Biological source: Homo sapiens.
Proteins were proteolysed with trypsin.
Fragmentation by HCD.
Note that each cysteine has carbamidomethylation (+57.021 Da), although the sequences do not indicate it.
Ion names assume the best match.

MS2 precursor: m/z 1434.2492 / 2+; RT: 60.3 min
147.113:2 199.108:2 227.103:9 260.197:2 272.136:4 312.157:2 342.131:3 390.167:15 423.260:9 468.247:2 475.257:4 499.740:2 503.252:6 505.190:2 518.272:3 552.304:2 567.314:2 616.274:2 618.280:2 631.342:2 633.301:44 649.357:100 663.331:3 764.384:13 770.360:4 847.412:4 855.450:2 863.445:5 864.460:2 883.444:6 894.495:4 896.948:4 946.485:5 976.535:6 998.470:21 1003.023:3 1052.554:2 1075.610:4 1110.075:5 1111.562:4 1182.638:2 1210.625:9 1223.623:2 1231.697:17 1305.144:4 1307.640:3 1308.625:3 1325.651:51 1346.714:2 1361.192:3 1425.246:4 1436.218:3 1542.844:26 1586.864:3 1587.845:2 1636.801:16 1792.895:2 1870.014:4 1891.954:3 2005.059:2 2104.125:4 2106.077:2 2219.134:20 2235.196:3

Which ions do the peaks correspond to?
147.113 y1 +K, 260.197 y2 +L, 423.260 y3 +Y, 552.304 y4 +E, 649.357 y5 +P, 764.384 y6 +D, 863.445 y7 +V, 976.535 y8 +L, 1075.610 y9 +V, 1231.697 y11 +GV, 1346.714 y12 +D, 1542.844 y14 +PV, 1870.014 y17 +LVD, 2235.196 y20 +HID, 272.136 b2 +RD, 518.272 b4 +FV, 633.301 b5 +D, 770.360 b6 +H, 883.444 b7 +I, 998.470 b8 +D, 1111.562 b9 +L, 1210.625 b10 +V, 1325.651 b11 +D, 1636.801 b14 +PVD, 847.412 b15^2+ +G, 1792.895 b16 +V, 896.948 b16^2+, 1891.954 b17 +V, 946.485 b17^2+, 2005.059 b18 +L, 1003.023 b18^2+, 2104.125 b19 +V, 1052.554 b19^2+, 2219.134 b20 +D, 1110.075 b20^2+, 1361.192 b24^2+, 631.342 y5-H2O, 616.274 b5-NH3, 1307.640 b11-H2O, 1308.625 b11-NH3, 855.450 a7, 1425.246 parent-H2O^2+, 199.108 int(PE-CO), 227.103 int(PE), 312.157 int(VDP), 342.131 int(DPE), 390.167 int(PEY), 468.247 int(PVDGV), 503.252 int(PEYL), 567.314 int(PVDGVV)

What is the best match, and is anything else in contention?
#1 RDFVDHIDLVDPVDGVVLVDPEYLK (secure)

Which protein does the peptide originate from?
Beta-arrestin-1 (ARRB1, P49407), residues 25 to 49.

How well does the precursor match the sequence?
Theoretical m/z 1434.2449; mass error +3.0 ppm.

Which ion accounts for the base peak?
The signal at m/z 649.357 is annotated y5: the last 5 residues (PEYLK), charge 1+.